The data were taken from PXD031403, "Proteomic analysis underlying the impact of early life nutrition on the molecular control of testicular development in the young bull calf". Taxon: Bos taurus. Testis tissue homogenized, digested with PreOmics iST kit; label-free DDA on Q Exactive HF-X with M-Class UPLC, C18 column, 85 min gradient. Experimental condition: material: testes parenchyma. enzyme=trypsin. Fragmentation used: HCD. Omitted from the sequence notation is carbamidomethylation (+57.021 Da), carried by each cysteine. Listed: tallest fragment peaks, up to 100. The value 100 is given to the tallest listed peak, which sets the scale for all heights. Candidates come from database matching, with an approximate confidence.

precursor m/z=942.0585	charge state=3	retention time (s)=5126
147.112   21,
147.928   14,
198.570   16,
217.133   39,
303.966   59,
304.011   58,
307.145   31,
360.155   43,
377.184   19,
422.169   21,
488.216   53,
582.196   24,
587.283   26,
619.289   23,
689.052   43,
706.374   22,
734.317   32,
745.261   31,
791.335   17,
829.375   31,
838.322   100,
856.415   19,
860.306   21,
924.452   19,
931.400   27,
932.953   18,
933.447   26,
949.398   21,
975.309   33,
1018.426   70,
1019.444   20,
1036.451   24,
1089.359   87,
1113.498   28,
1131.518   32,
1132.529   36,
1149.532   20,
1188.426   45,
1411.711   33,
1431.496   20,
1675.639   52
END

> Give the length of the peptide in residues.
Residues: 24.

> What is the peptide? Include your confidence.
PFTCLDGSASIPFDQVNDDYCDCK
Probability correct: 99%

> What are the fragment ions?
147.11  y1
307.15  y2
422.17  y3
582.20  y4
745.26  y5
860.31  y6
975.31  y7
1089.36  y8
1188.43  y9
1431.50  y11
1675.64  y13
838.32  y13^2
619.29  b5
734.32  b6
791.34  b7
949.40  b9
1036.45  b10
1149.53  b11
931.40  b9-H2O
1018.43  b10-H2O
1131.52  b11-H2O
217.13  a2
360.16  internal PFD
488.22  internal PFDQ
587.28  internal PFDQV
1132.53  b11-H2O+i